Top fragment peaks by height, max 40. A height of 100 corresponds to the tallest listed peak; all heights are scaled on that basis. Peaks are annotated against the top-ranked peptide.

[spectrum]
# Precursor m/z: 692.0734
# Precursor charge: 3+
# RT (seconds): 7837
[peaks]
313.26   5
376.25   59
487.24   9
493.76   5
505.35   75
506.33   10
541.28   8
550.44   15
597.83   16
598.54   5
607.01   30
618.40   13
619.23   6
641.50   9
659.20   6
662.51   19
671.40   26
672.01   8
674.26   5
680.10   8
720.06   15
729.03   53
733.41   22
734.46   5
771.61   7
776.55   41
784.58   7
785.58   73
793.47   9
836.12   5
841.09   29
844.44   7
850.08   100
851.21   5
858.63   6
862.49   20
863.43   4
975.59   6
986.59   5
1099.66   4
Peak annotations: 376.25 y1; 505.35 y2; 618.40 y3; 733.41 y4; 862.49 y5; 975.59 y6; 986.59 b7; 493.76 b7 2+; 1099.66 b8; 550.44 b8 2+; 607.01 b9 2+; 671.40 b10 2+; 729.03 b11 2+; 785.58 b12 2+; 850.08 b13 2+; 487.24 y2-H2O; 844.44 y5-H2O; 784.58 b5-H2O; 541.28 b8-H2O 2+; 597.83 b9-H2O 2+; 662.51 b10-H2O 2+; 720.06 b11-H2O 2+; 776.55 b12-H2O 2+; 841.09 b13-H2O 2+; 506.33 y2 iso1; 619.23 y3 iso1; 734.46 y4 iso1; 863.43 y5 iso1
Candidates, best first:
#1 TK(tmt)LDDLALLEDLEK(tmt), probability 99%
Monoisotopic mass: 2073.1975 Da
Precursor error: +0.4 ppm
Bond coverage: 7 of 13
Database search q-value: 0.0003
From protein: Serine/threonine-protein kinase PRP4 homolog (PRP4K, Q13523)
Residues: 98-111
Taxon: Homo sapiens
Measured neutral mass: 2073.198 Da
Order not shown by the fragments: T1-A7

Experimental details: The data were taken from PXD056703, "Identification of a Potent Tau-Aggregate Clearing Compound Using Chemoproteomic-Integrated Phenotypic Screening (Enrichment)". Sample source (organism): Homo sapiens. The sample: strain: SH-SY5Y; material: cell lysate; extract: streptavidin enrichment of probe-labelled proteins. Enzymatic digestion was performed using trypsin. Tandem mass spectra were obtained on Orbitrap Fusion Lumos by means of CID fragmentation. Fragment m/z values are accurate only to about 0.5.